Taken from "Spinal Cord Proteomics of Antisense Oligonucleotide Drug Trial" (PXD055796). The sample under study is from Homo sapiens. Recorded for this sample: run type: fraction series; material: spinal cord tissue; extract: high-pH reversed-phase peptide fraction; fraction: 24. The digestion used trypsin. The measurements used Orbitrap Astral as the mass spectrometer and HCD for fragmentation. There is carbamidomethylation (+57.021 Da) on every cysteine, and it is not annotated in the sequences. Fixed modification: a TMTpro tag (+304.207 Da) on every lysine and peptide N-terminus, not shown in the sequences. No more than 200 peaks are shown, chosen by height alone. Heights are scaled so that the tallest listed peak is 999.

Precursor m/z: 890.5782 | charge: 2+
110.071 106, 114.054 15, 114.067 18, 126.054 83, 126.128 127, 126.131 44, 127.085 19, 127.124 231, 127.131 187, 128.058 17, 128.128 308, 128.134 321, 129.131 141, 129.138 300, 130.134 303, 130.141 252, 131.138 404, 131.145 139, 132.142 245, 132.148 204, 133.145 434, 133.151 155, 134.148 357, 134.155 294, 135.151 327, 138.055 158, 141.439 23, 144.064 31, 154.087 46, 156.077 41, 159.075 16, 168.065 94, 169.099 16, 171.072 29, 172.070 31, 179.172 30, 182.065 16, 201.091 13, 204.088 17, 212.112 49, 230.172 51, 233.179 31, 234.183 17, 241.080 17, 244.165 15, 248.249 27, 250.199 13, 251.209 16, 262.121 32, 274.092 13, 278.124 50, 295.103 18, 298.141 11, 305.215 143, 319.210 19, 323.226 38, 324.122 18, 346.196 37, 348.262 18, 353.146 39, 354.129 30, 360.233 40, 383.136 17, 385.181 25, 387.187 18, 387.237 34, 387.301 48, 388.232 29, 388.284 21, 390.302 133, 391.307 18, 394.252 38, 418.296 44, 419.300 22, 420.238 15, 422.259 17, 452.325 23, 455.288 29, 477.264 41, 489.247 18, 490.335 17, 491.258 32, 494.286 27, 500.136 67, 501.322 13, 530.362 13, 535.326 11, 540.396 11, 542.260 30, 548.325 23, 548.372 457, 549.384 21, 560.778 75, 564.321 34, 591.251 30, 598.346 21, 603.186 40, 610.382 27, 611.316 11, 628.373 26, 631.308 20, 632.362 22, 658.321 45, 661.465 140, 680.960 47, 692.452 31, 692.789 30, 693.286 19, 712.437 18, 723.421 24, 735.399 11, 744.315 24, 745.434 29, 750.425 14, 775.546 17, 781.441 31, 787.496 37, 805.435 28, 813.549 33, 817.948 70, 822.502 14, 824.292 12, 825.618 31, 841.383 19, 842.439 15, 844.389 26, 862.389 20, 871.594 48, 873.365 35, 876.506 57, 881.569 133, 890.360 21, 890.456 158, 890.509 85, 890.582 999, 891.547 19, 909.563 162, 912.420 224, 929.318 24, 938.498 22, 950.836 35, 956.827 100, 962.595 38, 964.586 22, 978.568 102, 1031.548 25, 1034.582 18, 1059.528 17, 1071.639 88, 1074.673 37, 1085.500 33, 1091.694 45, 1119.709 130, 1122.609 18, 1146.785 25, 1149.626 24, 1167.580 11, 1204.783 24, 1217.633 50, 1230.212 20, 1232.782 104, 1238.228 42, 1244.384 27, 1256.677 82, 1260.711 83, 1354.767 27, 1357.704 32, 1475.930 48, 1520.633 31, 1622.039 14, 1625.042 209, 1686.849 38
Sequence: DGKPLLPK
Est. probability: 0.90
Other contenders: n/a
PTMs: only the fixed ones
Molecular formula: C64[13C]21H145N13[15N]6O20
Theoretical neutral mass: 1779.1440 Da
Precursor error: -1.2 ppm
Backbone bonds with an ion: 5 of 7
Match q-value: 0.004
Source protein: Calpastatin (CAST, P20810)
Observed mass: 1779.142 Da
Identified fragments:
y2 548.372
y3 661.465
y5 871.594
y7^2 680.960
b1 420.238
b2 477.264
b3 909.563
b5 1119.709
b6 1232.782
y2-H2O 530.362
a6 1204.783
parent-H2O^2 881.569
parent^2 890.582
tag ion 305.215
reporter ion 126.128
reporter ion 126.131
reporter ion 127.124
reporter ion 127.131
reporter ion 128.128
reporter ion 128.134
reporter ion 129.131
reporter ion 129.138
reporter ion 130.134
reporter ion 130.141
reporter ion 131.138
reporter ion 131.145
reporter ion 132.142
reporter ion 132.148
reporter ion 133.145
reporter ion 133.151
reporter ion 134.148
reporter ion 134.155
reporter ion 135.151